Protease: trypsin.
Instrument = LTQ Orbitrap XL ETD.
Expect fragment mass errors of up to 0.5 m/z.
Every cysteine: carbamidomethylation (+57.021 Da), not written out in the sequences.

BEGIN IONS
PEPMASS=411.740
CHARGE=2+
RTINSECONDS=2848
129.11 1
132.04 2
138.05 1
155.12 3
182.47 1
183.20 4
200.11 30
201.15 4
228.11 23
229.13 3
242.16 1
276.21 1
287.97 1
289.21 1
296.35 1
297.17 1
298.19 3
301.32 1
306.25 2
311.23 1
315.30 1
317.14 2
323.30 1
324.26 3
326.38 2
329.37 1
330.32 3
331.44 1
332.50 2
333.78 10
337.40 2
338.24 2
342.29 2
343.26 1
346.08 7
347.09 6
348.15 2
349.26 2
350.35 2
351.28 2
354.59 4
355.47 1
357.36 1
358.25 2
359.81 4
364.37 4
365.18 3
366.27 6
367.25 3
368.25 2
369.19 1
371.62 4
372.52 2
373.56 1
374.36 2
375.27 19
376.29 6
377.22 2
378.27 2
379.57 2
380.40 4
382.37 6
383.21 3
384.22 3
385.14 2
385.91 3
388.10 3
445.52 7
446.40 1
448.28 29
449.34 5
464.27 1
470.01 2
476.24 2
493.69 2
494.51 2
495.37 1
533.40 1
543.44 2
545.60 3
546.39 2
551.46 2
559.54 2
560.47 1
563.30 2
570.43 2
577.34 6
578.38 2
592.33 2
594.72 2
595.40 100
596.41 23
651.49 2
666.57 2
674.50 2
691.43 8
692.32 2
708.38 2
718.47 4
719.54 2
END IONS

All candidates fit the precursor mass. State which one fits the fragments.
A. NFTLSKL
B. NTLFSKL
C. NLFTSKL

C, i.e. NLFTSKL.

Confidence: 0.99
Explained peaks: {"595.40": "y5", "200.11": "a2", "448.28": "y4", "228.11": "b2", "596.41": "y5 M+1", "375.27": "b3", "577.34": "y5-18", "376.29": "b3 M+1", "449.34": "y4 M+1", "358.25": "b3-17", "132.04": "y1", "476.24": "b4"}